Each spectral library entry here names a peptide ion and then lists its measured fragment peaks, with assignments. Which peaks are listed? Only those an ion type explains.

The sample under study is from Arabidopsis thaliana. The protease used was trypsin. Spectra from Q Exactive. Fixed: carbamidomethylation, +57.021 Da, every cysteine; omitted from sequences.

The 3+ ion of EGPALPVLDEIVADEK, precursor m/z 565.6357
129.103, 23 y1-18
147.114, 20 y1
169.098, 14 int PA
169.134, 43 int PV-28
197.129, 34 int PV
201.124, 9 int LD-28
217.083, 10 int DE-28
229.119, 21 int LD
245.078, 34 int DE
258.146, 46 y2-18
266.115, 54 b3-18
276.157, 52 y2
286.141, 9 int VAD
310.214, 14 int LPV
337.152, 67 b4-18
355.162, 13 b4
358.162, 30 int LDE
391.184, 36 y3
425.241, 38 int PVLD
440.252, 16 a5
450.237, 34 b5-18
457.231, 12 int VLDE
462.221, 70 y4
468.247, 48 b5
554.284, 23 int PVLDE
561.290, 100 y5
636.377, 16 a7
664.369, 30 b7
674.375, 43 y6
803.417, 29 y7
918.444, 55 y8
1031.529, 32 y9
Conf.: 0.99

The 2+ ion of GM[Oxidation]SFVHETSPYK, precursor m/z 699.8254
120.082, 38 Imm-F
129.103, 100 y1-18
130.087, 53 y1-17
136.076, 37 Imm-Y
147.114, 76 y1
205.065, 35 b2
292.098, 27 b3
407.232, 43 y3
595.316, 22 y5
667.824, 33 prec-64^2+
724.349, 39 y6
861.416, 71 y7
960.478, 33 y8
Conf.: 0.99

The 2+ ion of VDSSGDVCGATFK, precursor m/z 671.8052
129.067, 5 int GA
129.103, 18 y1-18
130.087, 6 y1-17
147.078, 14 int SS-28
147.113, 21 y1
157.061, 6 int SS-18
175.072, 22 int SS
187.109, 54 a2
203.067, 6 int DS
215.104, 99 b2
260.088, 8 int SGD
284.125, 16 b3-18
289.098, 6 int CGA
294.182, 21 y2
302.136, 19 b3
347.123, 7 int DSSG
371.156, 6 b4-18
395.232, 42 y3
428.181, 5 b5-18
523.291, 51 y5
543.208, 5 b6-18
561.217, 5 b6
683.323, 100 y6
782.392, 61 y7
897.425, 29 y8
954.438, 84 y9
1041.480, 43 y10
1110.504, 6 y11-18
1128.511, 65 y11
1225.515, 15 y12-18
1243.529, 38 y12
Conf.: 0.99

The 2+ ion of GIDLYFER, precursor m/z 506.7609
120.082, 10 Imm-F
136.076, 15 Imm-Y
143.119, 100 a2
158.094, 3 y1-17
171.114, 28 b2
175.120, 37 y1
201.124, 60 int ID-28
229.119, 22 int ID
277.120, 6 int FE
283.146, 4 int YF-28
286.141, 23 b3
304.164, 4 y2
311.143, 3 int YF
392.186, 3 int DLY
434.206, 3 y3-17
451.232, 23 y3
597.267, 3 y4-17
614.296, 48 y4
727.379, 36 y5
825.384, 3 y6-17
842.408, 83 y6
Conf.: 0.99

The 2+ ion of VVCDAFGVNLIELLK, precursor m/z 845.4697
120.082, 9 Imm-F
130.087, 9 y1-17
133.044, 54 Imm-C(cam)
147.113, 12 y1
171.150, 67 a2
199.145, 32 b2
228.135, 5 int NL
243.134, 8 int IE
260.108, 9 int VC
260.197, 13 y2
271.141, 5 int GVN
276.066, 66 int CD
341.220, 5 int NLI
347.104, 100 int CDA
356.221, 10 int LIE
359.176, 13 b3
373.283, 17 y3
375.138, 16 int VCD
384.226, 9 int GVNL
446.171, 28 int VCDA
470.263, 8 int NLIE
474.205, 14 b4
484.314, 9 y4-18
494.174, 12 int CDAF
502.327, 40 y4
545.239, 8 b5
615.410, 18 y5
728.498, 7 y6
842.539, 51 y7
941.614, 16 y8
998.629, 99 y9
1145.699, 71 y10
1216.739, 31 y11
1331.758, 32 y12
1491.783, 23 y13
Conf.: 0.99

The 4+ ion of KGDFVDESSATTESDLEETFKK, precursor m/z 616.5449
120.082, 39 Imm-F
129.103, 76 y1-18
130.088, 29 y1-17
147.114, 24 y1
159.078, 20 int SA
175.108, 13 int TT-28
185.093, 29 int TT-18
203.103, 44 int TT
217.084, 21 int ES
231.100, 13 int TE
245.079, 38 int DE
275.210, 25 y2
276.172, 13 int FK
301.152, 24 b3
448.221, 66 b4
519.297, 25 a5
523.324, 34 y4
547.289, 65 b5
604.302, 21 y10-18^2+
613.305, 32 y10^2+
652.372, 47 y5
662.319, 100 b6
663.826, 54 y11^2+
714.357, 40 y12^2+
749.866, 34 y13^2+
781.410, 58 y6
791.361, 56 b7
860.384, 26 b8-18
894.505, 39 y7
947.410, 26 b9-18
965.427, 22 b9
1009.525, 30 y8
1096.563, 81 y9
1225.596, 55 y10
1326.642, 27 y11
Conf.: 0.99